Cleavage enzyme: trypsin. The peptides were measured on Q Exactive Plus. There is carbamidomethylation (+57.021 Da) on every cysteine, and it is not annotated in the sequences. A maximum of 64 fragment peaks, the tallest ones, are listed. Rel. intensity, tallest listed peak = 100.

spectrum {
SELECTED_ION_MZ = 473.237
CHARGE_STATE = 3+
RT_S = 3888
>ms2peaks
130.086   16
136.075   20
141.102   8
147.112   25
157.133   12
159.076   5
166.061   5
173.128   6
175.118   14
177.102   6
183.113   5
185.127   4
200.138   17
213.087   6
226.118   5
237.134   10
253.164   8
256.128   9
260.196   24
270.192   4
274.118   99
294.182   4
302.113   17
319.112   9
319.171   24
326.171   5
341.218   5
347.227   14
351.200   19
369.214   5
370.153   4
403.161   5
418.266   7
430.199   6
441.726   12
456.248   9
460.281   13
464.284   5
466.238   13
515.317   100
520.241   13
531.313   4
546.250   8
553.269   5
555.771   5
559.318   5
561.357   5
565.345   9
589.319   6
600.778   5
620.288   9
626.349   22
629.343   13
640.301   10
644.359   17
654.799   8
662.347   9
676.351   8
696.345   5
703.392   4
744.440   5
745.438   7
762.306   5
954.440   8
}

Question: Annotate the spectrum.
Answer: 147.11 [y1+ +K]; 260.20 [y2+ +I]; 460.28 [y4+ +AE]; 589.32 [y5+ +E]; 676.35 [y6+ +S]; 954.44 [y8+ +N(+0.98)Y]; 546.25 [y9++ +H]; 130.09 [y1-NH3+]; 200.14 [a2+]; 136.08 [Y immonium]

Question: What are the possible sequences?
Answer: NIVHN(+0.98)YSEAEIK
Confidence in the match: strong

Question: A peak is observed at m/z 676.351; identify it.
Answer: mz=676.351; ion=y6+; description=the last 6 residues (SEAEIK), charge 1+

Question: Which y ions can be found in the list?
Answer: y1, y2, y4, y5, y6, y8 and y9.

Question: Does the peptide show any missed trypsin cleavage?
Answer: No.

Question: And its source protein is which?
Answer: Epsin-1 (Epn1, Q80VP1), residues 12 to 23; the same sequence is also encoded elsewhere (other genes: 1).